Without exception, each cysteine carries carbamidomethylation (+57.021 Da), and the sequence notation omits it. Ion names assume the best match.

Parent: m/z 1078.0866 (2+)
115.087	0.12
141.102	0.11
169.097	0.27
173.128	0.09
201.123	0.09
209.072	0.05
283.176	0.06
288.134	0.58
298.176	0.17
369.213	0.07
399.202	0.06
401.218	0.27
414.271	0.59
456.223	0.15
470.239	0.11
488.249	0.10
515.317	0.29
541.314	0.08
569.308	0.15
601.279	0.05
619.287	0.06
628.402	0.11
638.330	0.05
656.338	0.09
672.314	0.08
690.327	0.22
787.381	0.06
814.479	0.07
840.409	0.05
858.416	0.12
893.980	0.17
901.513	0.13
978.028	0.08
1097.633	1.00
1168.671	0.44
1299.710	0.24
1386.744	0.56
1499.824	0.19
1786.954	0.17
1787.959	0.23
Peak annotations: 414.271 y4 | 515.317 y5 | 628.402 y6 | 814.479 y7 | 901.513 y8 | 1097.633 y10 | 1168.671 y11 | 1299.710 y12 | 1386.744 y13 | 1499.824 y14 | 1786.954 y16 | 893.980 y16++ | 978.028 y18++ | 201.123 b2 | 298.176 b3 | 369.213 b4 | 656.338 b6 | 638.330 b6-H2O | 173.128 a2 | 141.102 PA-CO internal | 169.097 PA internal | 288.134 PW[+3.9949] internal | 401.218 PW[+3.9949]L internal | 456.223 PAPW[+3.9949] internal | 470.239 PVSW internal | 488.249 PW[+3.9949]LS internal | 569.308 PAPW[+3.9949]L internal | 619.287 PW[+3.9949]LSM internal | 690.327 PW[+3.9949]LSMA internal | 1787.959 y16 isotope
Interpretation: SLPAPW[+3.9949]LSMAPVSWITPGLK (strong)
Calculated monoisotopic mass: 2154.1547 Da; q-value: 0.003; Protein match: Alpha-1B-glycoprotein (A1BG, P04217); Order taken from the database: S1-L2, P5-W6, P11-V12, P17-K20

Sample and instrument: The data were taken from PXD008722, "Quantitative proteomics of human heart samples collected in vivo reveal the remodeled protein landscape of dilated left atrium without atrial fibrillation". Organism: Homo sapiens. Sample details: material: right atrium biopsy; clinical group: mitral valve regurgitation; fraction: 7. Proteins were proteolysed with trypsin. Spectra from Q Exactive, fragmentation method HCD.